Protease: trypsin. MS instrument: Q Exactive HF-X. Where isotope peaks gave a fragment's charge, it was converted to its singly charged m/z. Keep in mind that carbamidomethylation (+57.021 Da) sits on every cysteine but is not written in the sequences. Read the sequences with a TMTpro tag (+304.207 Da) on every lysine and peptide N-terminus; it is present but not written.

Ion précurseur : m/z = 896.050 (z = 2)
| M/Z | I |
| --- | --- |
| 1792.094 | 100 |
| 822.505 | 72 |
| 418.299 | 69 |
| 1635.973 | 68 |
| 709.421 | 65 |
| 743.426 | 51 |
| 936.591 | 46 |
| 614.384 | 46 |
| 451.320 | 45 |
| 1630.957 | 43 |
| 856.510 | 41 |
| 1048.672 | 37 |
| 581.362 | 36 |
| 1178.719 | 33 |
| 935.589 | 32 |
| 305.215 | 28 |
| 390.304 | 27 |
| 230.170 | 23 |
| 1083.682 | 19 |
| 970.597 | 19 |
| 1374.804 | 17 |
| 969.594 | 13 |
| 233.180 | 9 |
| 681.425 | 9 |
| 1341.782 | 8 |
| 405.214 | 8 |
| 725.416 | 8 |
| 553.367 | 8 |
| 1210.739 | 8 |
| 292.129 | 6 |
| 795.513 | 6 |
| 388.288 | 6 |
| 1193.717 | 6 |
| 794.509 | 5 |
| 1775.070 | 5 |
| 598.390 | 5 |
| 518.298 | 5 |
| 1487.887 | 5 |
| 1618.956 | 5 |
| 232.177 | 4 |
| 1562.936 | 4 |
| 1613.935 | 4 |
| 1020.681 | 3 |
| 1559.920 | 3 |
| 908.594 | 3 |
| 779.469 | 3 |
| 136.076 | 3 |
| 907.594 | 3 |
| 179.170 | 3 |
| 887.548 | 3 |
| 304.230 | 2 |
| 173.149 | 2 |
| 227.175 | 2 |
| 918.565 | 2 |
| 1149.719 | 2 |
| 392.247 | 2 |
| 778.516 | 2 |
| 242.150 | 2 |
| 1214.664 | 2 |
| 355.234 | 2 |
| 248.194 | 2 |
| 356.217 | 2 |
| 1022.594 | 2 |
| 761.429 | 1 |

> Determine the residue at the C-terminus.
It is lysine (K).

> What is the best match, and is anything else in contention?
LYQLLIEYK 99%

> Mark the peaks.
451.320: y_1 +K
614.384: y_2 +Y
743.426: y_3 +E
856.510: y_4 +I
969.594: y_5 +L
1210.739: y_7 +QL
418.299: b_1 +L
581.362: b_2 +Y
709.421: b_3 +Q
822.505: b_4 +L
935.589: b_5 +L
1048.672: b_6 +I
725.416: y_3-H2O
1193.717: y_7-NH3
918.565: b_5-NH3
390.304: a_1
553.367: a_2
681.425: a_3
794.509: a_4
907.594: a_5
1020.681: a_6
227.175: internal LL
242.150: internal QL
292.129: internal YQ
355.234: internal QLL
356.217: internal LIE
405.214: internal YQL
518.298: internal YQLL
136.076: imm Y
305.215: cleaved tag
908.594: a_5+i

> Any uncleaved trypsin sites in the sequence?
Zero.